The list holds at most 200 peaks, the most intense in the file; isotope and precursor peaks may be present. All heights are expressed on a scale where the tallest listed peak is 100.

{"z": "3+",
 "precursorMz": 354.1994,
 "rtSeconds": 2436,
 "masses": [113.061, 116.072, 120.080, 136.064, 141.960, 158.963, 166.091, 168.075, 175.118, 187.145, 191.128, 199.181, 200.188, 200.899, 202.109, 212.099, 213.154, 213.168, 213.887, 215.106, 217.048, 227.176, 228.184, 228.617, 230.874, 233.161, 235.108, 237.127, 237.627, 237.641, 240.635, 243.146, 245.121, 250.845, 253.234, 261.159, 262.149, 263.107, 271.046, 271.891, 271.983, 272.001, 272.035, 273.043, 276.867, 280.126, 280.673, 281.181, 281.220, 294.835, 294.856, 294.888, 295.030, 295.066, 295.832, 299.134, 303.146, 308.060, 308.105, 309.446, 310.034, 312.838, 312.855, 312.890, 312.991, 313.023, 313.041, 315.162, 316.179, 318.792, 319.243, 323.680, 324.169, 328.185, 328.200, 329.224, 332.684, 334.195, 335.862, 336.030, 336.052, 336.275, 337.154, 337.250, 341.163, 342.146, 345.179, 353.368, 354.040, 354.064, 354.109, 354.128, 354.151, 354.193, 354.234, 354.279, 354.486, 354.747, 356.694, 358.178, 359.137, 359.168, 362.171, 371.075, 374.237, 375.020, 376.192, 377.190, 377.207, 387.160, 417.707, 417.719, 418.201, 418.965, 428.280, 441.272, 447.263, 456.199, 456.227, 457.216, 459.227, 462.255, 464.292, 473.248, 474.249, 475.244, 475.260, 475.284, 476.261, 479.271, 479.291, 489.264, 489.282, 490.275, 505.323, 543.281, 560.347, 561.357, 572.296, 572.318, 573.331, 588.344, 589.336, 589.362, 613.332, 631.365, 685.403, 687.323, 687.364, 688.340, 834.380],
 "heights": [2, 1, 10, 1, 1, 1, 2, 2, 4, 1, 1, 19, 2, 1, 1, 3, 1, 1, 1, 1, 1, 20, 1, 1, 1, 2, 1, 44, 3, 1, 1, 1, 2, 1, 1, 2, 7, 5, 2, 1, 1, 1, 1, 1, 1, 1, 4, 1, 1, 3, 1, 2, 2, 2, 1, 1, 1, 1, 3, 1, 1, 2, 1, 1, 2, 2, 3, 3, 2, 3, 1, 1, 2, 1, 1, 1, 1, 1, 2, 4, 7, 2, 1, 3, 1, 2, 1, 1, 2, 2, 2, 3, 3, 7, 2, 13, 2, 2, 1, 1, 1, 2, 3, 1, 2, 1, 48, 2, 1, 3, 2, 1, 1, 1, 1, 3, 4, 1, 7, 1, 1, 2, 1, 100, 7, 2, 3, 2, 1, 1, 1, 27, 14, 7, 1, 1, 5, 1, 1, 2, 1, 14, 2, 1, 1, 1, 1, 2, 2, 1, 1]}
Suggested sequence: LLFDVPNSR
Confidence: almost certain, 99%
PTMs: none
Precursor mass error: +4.8 ppm
Cleavages seen: 7 of 8
Neutral mass: 1059.576 Da
Order taken from the database: none
Interpreted peaks:
175.118 → y1 +R
262.149 → y2 +S
376.192 → y3 +N
473.248 → y4 +P
237.127 → y4²⁺
572.318 → y5 +V
687.323 → y6 +D
834.380 → y7 +F
417.707 → y7²⁺
227.176 → b2 +LL
374.237 → b3 +F
489.264 → b4 +D
588.344 → b5 +V
685.403 → b6 +P
245.121 → y2-NH3
358.178 → y3-H2O
359.168 → y3-NH3
456.227 → y4-NH3
228.617 → y4-NH3²⁺
199.181 → a2
560.347 → a5
354.193 → parent³⁺
212.099 → int(PN)
215.106 → int(DV)
233.161 → int(LF-CO)
261.159 → int(LF)
299.134 → int(PNS)
362.171 → int(FDV)
459.227 → int(FDVP)
475.260 → int(LFDV)
120.080 → F immonium
200.188 → a2 isotope
228.184 → b2 isotope
237.627 → y4²⁺ isotope
377.190 → y3 isotope
418.201 → y7²⁺ isotope
474.249 → y4 isotope
475.244 → y4 2nd isotope
476.261 → int(LFDV) isotope
490.275 → b4 isotope
561.357 → a5 isotope
573.331 → y5 isotope

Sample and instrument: The sample under study is from Cannabis sativa. The study asks how cadmium and zinc stress affect bast fibre formation in young hemp hypocotyls, and whether silicon protects against them. Plants were grown as control, silicon alone, cadmium, cadmium plus silicon, zinc, and zinc plus silicon, with 4 biological replicates each. Hypocotyl cell wall proteins were extracted in fractions and analysed by proteomics alongside microscopy. Conditions of this sample: material: hypocotyl; treatment: control. The proteins were cleaved with trypsin. The mass spectrometer used was TripleTOF 6600, with CID as the fragmentation method.